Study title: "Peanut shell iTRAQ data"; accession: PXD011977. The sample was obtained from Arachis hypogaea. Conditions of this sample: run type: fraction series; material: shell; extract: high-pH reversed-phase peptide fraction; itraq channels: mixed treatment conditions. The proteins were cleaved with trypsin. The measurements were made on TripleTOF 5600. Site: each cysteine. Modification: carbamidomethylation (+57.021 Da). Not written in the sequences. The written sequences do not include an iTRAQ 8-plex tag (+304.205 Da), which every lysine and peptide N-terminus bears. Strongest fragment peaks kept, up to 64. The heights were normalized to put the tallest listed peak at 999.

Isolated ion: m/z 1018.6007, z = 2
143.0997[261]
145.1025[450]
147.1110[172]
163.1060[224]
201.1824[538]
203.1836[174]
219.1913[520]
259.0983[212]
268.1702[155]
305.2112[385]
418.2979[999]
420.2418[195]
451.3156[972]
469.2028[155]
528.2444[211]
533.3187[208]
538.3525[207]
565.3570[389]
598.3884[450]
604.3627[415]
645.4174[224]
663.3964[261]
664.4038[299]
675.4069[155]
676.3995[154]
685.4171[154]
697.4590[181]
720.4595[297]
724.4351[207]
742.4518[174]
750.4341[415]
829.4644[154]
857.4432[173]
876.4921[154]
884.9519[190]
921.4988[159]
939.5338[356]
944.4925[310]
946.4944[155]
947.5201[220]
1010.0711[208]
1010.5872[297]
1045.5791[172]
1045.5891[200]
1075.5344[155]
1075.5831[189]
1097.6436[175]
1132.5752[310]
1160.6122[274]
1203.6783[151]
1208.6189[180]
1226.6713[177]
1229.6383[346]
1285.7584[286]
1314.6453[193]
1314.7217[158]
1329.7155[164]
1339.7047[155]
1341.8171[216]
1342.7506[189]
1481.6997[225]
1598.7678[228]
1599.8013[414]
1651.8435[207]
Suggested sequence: LFSASEASEIVFK (prob. 99%)
PTMs: only the fixed ones | Precursor error: +20.5 ppm | Intensity explained: 26% | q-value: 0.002 | Protein: SUI1 domain-containing protein (Ahy_A08g040719, A0A445C052) | Taxon: Arachis hypogaea | Neutral mass: 2035.187 Da
Fragment ions: 451.32 [y1]; 598.39 [y2]; 697.46 [y3]; 1097.64 [y7]; 1226.67 [y8]; 418.30 [b1]; 565.36 [b2]; 1339.70 [b10]; 921.50 [b6-H2O]; 1208.62 [b9-H2O]; 1010.07 [precursor-NH3^2+]; 305.21 [tag ion]